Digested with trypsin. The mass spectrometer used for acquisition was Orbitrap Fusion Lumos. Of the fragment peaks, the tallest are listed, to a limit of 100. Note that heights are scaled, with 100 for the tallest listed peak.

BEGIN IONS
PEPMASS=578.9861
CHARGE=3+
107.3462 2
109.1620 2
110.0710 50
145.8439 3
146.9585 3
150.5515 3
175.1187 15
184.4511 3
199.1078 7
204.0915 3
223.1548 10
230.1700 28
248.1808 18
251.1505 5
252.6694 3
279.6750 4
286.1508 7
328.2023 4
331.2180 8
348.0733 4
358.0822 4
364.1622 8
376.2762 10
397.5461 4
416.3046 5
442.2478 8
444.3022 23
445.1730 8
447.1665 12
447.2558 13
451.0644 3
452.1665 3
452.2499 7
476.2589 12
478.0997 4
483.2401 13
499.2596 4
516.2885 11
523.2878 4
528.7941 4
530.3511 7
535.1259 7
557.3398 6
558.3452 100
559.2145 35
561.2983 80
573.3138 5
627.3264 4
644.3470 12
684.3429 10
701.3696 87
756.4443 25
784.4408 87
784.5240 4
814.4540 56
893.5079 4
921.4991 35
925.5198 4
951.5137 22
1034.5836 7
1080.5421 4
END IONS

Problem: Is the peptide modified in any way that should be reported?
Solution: Yes. To report: a TMT 6/10/11-plex tag on the N-terminus.

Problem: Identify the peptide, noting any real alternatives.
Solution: (+229.16)-TLNPEHLGQGGVQR (0.99)

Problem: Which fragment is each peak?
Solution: 110.0710 [Imm-H]; 175.1187 [y1]; 223.1548 [internal-HL-CO]; 230.1700 [cleaved tag]; 251.1505 [internal-HL]; 286.1508 [y2-NH3]; 331.2180 [b1]; 364.1622 [internal-PEH]; 416.3046 [a2]; 444.3022 [b2]; 452.2499 [b6-H2O 2+]; 476.2589 [y9 2+]; 499.2596 [y5-NH3]; 516.2885 [y5]; 530.3511 [a3]; 558.3452 [b3]; 573.3138 [prec-NH3 3+]; 627.3264 [y6-NH3]; 644.3470 [y6]; 684.3429 [y7-NH3]; 701.3696 [y7]; 756.4443 [a5]; 784.4408 [b5]; 814.4540 [y8]; 893.5079 [a6]; 921.4991 [b6]; 951.5137 [y9]; 1034.5836 [b7]

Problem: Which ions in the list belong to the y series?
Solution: y1, y5, y6, y7, y8 and y9.

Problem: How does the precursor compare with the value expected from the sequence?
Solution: From the calculated m/z, 578.9865, an error of -0.6 ppm follows.

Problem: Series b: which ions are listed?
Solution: b1, b2, b3, b5, b6 and b7.